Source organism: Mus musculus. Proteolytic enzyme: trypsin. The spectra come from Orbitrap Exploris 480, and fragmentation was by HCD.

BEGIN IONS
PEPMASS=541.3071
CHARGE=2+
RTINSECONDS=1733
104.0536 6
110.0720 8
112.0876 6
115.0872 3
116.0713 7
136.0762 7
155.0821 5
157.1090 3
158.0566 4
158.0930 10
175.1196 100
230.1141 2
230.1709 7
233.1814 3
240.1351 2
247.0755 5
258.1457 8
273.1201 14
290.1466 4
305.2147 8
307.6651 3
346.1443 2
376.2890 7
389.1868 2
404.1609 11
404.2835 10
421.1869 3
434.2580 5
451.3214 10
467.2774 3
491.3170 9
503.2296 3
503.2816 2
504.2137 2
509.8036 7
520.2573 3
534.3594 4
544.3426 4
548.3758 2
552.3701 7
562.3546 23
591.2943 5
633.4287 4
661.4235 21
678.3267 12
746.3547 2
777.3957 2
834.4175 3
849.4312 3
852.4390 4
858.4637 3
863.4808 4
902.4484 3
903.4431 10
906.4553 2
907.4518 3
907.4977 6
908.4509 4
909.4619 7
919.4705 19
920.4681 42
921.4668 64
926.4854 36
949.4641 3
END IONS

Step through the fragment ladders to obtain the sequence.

The 2+ precursor ion, m/z 541.3071, has neutral mass 1080.600 Da.

y series (read from the C-terminus; start 19.018, water plus a proton):
y1 175.1196: +156.1018 = R
y2 290.1466: +115.0270 = D
y3 421.1869: +131.0403 = M
y4 520.2573: +99.0704 = V
y5 591.2943: +71.0370 = A
y6 678.3267: +87.0324 = S
Interval from the last y ion to the full peptide (MH+): 403.28 = V with the terminal +304.21

b ladder, read from the N-terminal end, beginning with a proton (1.007):
b1 404.2835: +403.2762 = V with the terminal +304.21
b2 491.3170: +87.0335 = S
b3 562.3546: +71.0376 = A
b4 661.4235: +99.0689 = V
b6 907.4977: +246.0742 = a gap that may be D + M (this step gives no order)
From the end of the b ladder to the whole peptide (MH+, less water): 156.10 = R

The peptide matched here is [TMTpro]-VSAVMDR; its mass is calculated as 1080.592 Da.

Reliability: 0.99
Matched peaks: 175.12 is y1, 290.15 is y2, 421.19 is y3, 520.26 is y4, 591.29 is y5, 678.33 is y6, 404.28 is b1, 491.32 is b2, 562.35 is b3, 661.42 is b4, 907.50 is b6, 157.11 is y1-H2O, 158.09 is y1-NH3, 273.12 is y2-NH3, 404.16 is y3-NH3, 503.23 is y4-NH3, 544.34 is b3-H2O, 376.29 is a1, 534.36 is a3, 633.43 is a4, 240.14 is internal SAV-H2O, 247.08 is internal MD, 258.15 is internal SAV, 346.14 is internal VMD, 389.19 is internal SAVM, 104.05 is immonium M, 112.09 is immonium R-NH3, 305.21 is cleaved tag